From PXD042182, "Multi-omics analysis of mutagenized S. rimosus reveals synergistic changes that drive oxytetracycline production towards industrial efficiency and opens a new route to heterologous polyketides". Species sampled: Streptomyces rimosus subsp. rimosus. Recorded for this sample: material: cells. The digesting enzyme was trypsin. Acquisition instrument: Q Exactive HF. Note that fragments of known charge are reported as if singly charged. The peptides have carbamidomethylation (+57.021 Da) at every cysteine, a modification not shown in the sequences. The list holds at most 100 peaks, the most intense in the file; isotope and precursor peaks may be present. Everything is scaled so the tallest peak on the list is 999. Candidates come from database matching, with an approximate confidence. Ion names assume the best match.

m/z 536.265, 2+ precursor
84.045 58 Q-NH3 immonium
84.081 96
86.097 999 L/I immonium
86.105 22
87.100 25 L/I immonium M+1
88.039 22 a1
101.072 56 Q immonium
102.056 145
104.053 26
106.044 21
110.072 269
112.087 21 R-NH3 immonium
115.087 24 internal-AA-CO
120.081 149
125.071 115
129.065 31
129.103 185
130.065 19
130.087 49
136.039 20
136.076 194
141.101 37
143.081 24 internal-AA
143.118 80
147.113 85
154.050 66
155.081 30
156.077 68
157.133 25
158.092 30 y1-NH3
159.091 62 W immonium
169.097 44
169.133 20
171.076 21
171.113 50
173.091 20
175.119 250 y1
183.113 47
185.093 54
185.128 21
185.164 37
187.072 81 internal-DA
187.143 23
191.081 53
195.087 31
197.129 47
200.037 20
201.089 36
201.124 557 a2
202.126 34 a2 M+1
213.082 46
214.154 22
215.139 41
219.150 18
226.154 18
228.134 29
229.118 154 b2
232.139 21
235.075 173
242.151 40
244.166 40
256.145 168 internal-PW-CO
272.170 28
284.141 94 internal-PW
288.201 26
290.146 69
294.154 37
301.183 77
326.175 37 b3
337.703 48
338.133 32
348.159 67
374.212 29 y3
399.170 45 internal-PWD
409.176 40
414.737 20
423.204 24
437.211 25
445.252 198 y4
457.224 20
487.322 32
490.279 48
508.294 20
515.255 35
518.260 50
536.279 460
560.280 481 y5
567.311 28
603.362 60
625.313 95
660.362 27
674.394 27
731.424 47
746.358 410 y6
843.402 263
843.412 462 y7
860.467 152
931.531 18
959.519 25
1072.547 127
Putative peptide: DLPWDAAQR
Estimated confidence: very strong
Modified residues: none | Explained intensity: 48% | Bond coverage: 6 of 8 | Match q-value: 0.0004